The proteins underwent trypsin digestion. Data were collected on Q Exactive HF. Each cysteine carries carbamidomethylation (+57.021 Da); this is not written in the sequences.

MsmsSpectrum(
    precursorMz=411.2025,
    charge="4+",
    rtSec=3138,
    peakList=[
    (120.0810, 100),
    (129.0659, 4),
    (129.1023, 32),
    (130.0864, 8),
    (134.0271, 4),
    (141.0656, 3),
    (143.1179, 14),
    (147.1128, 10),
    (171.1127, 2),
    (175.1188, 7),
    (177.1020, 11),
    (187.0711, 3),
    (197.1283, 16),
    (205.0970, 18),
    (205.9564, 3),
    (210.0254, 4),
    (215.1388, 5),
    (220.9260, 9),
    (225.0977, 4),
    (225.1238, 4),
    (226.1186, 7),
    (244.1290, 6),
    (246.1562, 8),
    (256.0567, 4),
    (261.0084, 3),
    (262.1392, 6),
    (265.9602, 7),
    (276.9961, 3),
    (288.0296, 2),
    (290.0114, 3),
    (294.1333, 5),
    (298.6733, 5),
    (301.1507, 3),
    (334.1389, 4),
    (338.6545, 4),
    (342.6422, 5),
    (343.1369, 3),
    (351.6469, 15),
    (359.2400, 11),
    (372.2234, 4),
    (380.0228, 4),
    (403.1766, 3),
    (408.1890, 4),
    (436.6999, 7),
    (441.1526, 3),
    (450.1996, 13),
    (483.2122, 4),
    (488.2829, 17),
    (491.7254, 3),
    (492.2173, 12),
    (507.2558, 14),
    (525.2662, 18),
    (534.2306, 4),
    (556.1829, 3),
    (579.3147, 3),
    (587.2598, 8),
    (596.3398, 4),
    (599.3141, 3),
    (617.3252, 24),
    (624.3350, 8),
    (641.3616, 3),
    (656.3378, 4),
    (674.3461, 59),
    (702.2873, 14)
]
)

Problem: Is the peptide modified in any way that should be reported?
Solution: Yes, this peptide carries deamidation on N10.

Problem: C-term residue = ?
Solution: Lysine (K).

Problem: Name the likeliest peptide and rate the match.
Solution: {"ELDKGVQGLN[Deamidated]HGMDK": 0.99}

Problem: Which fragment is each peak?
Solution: y1-18 129.1023, y1-17 130.0864, y1 147.1128, a2 215.1388, b2-18 225.1238, y2-18 244.1290, y2 262.1392, y5(2+) 294.1333, int(DKG) 301.1507, y6-18(2+) 342.6422, y6-17(2+) 343.1369, y6(2+) 351.6469, y7(2+) 408.1890, y8(2+) 436.6999, int(N[Deamidated]HGM) 441.1526, y4 450.1996, y9-18(2+) 491.7254, y9-17(2+) 492.2173, b5-18 525.2662, y5 587.2598, b6-18 624.3350, y6 702.2873

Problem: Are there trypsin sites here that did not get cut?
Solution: 1 missed: after K4.

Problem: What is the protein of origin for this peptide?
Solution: Suprabasin (SBSN, Q6UWP8), residues 82 to 96.

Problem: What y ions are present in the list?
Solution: y1, y2, y4, y5, y6, y7 and y8.

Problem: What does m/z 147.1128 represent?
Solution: The ion observed at m/z 147.1128 is y1. It represents the last residue (K), charge 1+.